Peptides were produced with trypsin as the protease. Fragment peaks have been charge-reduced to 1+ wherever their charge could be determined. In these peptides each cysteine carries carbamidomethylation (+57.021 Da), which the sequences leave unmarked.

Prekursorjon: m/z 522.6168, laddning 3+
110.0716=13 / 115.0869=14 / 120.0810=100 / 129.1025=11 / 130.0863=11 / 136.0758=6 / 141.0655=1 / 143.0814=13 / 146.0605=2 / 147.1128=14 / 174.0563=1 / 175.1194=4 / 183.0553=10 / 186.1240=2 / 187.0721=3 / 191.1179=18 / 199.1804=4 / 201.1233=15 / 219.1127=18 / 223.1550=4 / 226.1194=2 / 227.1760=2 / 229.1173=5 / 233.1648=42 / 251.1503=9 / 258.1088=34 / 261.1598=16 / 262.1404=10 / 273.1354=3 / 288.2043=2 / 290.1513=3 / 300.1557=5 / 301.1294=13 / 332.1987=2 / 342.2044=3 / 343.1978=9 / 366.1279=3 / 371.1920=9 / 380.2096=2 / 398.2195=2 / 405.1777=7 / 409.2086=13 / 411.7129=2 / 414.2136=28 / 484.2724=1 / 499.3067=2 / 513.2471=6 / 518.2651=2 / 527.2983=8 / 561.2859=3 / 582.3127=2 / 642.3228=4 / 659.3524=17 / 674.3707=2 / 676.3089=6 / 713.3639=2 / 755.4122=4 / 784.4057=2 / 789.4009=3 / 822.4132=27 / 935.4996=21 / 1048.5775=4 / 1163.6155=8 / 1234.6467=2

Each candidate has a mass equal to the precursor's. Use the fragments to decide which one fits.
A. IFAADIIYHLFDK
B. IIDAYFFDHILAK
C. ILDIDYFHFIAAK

Answer: A
In terms of matched b and y ions, the counts are 14 for A, 3 for B and 3 for C.

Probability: 99%
What each peak is: imm. F at 120.0810, a2 at 233.1648, internal-AAD at 258.1088, internal-IYH at 414.2136, y6 at 822.4132, y7 at 935.4996, internal-FA-CO at 191.1179, internal-FA at 219.1127, y5 at 659.3524, b2 at 261.1598, internal-DI-CO at 201.1233, y1 at 147.1128, internal-AA-CO at 115.0869, imm. H at 110.0716, y3 at 409.2086, internal-AA at 143.0814, internal-YH at 301.1294, y1-NH3 at 130.0863, y1-H2O at 129.1025, y2 at 262.1404, internal-HL at 251.1503, internal-AADI at 371.1920, internal-IIYH at 527.2983, y9 at 1163.6155, internal-FAAD at 405.1777, internal-HLFD at 513.2471, imm. Y at 136.0758, internal-ADI at 300.1557, internal-DI at 229.1173, internal-II-CO at 199.1804, internal-HL-CO at 223.1550, y8 at 1048.5775, y5-NH3 at 642.3228, internal-YHLF at 561.2859, internal-YH-CO at 273.1354, internal-DII at 342.2044, internal-FAA at 290.1513, internal-AD at 187.0721, internal-HLF at 398.2195, internal-II at 227.1760, y10 at 1234.6467, y6 2+ at 411.7129, b5 at 518.2651, y9 2+ at 582.3127, b3 at 332.1987